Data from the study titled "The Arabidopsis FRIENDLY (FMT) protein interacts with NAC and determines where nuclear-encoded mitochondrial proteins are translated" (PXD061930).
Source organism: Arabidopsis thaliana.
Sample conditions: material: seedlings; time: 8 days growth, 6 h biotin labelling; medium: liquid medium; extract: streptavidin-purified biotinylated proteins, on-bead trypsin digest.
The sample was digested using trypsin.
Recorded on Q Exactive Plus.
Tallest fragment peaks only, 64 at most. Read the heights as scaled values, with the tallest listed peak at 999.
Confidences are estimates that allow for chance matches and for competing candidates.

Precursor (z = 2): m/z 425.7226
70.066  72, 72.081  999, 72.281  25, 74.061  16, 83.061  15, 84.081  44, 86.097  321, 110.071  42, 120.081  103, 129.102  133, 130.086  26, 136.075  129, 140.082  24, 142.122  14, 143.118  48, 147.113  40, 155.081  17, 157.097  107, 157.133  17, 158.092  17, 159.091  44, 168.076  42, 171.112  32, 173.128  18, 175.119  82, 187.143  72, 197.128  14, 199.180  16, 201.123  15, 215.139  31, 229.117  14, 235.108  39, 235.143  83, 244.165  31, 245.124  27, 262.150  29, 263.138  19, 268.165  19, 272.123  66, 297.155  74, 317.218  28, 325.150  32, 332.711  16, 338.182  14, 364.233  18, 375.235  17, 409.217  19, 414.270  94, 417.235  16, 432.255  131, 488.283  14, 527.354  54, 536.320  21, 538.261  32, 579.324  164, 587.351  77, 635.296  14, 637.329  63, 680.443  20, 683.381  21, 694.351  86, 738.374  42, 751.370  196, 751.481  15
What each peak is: 175.12 (y1), 262.15 (y2), 375.24 (y3), 432.26 (y4), 579.32 (y5), 694.35 (y6), 751.37 (y7), 157.10 (b2), 272.12 (b3), 158.09 (y1-NH3), 245.12 (y2-NH3), 129.10 (a2), 143.12 (int(GL-CO)), 171.11 (int(GL)), 173.13 (int(LS-CO)), 201.12 (int(LS)), 72.08 (V immonium), 86.10 (L/I immonium), 120.08 (F immonium)
Peptide matches:
  VGDFGLSR | secure
Modifications: none | Chemical formula: C37H59N11O12 | Monoisotopic mass: 849.4345 Da | Precursor error: -4.5 ppm | Order not shown by the fragments: none